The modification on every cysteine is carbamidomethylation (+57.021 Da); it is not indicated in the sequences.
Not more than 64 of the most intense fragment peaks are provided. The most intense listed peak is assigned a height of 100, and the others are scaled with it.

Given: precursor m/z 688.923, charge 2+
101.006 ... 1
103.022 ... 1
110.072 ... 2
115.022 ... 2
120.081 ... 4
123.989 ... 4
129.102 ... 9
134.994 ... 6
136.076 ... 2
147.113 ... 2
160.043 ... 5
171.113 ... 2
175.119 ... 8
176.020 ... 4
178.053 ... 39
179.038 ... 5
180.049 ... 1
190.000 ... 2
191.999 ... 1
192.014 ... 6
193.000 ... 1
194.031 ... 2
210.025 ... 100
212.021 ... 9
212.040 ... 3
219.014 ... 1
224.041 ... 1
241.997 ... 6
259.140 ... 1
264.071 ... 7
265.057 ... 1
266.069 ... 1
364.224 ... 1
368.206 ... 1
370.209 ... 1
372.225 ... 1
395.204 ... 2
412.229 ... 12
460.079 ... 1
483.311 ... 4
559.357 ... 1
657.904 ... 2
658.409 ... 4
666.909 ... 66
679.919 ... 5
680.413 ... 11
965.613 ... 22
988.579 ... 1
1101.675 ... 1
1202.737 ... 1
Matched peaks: y1+ 175.119 | y5+ 559.357 | y9+ 965.613 | y9++ 483.311 | b4+ 412.229 | b11+ 1101.675 | b12+ 1202.737 | y2-NH3+ 259.140 | y3-NH3+ 372.225 | b4-NH3+ 395.204 | a2+ 171.113 | prec-H2O++ 679.919 | prec-NH3++ 680.413
Likeliest peptide: TPGRPPIVGILTR (90%)
Modifications: none
Calculated monoisotopic mass: 1375.8300 Da
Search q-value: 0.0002
Residues the ladder does not order: T1-R4, P5-V8, G9-L11

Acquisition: The sample was taken from Arabidopsis thaliana. The sample: strain: Col-0; material: flower buds. The proteins underwent trypsin digestion. For these measurements the instrument was Q Exactive.